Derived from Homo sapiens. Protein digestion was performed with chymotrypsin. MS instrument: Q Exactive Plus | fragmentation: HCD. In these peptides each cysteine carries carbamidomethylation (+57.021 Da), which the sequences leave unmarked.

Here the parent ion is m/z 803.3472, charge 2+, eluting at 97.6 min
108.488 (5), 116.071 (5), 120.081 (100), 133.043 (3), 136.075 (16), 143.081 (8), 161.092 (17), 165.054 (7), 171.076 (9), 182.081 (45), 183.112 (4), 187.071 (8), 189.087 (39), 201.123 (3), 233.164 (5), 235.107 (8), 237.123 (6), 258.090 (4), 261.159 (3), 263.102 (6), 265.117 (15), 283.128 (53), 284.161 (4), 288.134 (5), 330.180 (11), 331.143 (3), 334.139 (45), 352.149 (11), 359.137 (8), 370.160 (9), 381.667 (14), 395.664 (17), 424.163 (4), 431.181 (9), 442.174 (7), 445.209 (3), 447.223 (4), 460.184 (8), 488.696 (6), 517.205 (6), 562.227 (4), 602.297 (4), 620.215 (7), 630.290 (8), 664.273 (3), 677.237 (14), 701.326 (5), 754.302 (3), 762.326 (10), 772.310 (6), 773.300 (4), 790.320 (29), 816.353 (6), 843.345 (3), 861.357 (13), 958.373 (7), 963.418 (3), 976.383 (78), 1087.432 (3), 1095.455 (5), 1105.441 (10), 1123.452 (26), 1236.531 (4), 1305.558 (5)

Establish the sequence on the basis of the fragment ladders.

The 2+ precursor at m/z 803.3472 corresponds to a neutral mass of 1604.680 Da.

y ions: C-terminus first, starting mass water plus a proton (19.018):
y1 182.081: +163.063 = Y
y2 283.128: +101.047 = T
y3 370.160: +87.032 = S
Beyond the last y ion, up to the whole peptide (MH+): 1235.53 = a stretch that the mass alone does not identify

b ladder from the N-terminus, baseline proton = 1.007:
b2 258.090: +257.083 = a gap consistent with C(+57.02) + P, or E + Q
b3 359.137: +101.047 = T
b4 460.184: +101.047 = T
b5 620.215: +160.031 = C(+57.02)
b6 677.237: +57.022 = G
b7 790.320: +113.083 = L/I
b8 861.357: +71.037 = A
b9 976.383: +115.026 = D
b10 1123.452: +147.069 = F
b11 1236.531: +113.079 = L/I
The whole peptide (MH+ - H2O) lies 351.15 above the last b ion, matching a stretch that the mass alone does not identify

Together the steps give <gap 257.083>TTCGLADFLSTY, with each open stretch written as its mass. Leu and Ile weigh the same, so both are written L.

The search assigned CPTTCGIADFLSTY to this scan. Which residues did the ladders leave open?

257.083 Da is C[+57.0215]P, whose residues add up to 257.083.
The peptide's calculated mass is 1604.685 Da.

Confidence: firm, 98%
Matched peaks:
182.081 y1
283.128 y2
370.160 y3
258.090 b2
359.137 b3
460.184 b4
620.215 b5
677.237 b6
790.320 b7
861.357 b8
976.383 b9
1123.452 b10
1236.531 b11
265.117 y2-H2O
352.149 y3-H2O
442.174 b4-H2O
772.310 b7-H2O
843.345 b8-H2O
958.373 b9-H2O
1105.441 b10-H2O
1305.558 b12-H2O
133.043 a1
331.143 a3
762.326 a7
1095.455 a10
161.092 int(ST-CO)
171.076 int(ST-H2O)
183.112 int(LS-H2O)
187.071 int(AD)
189.087 int(ST)
201.123 int(LS)
233.164 int(FL-CO)
235.107 int(DF-CO)
261.159 int(FL)
263.102 int(DF)
334.139 int(ADF)
447.223 int(IADF)
517.205 int(PTTCG)
630.290 int(PTTCGI)
120.081 immonium F
136.075 immonium Y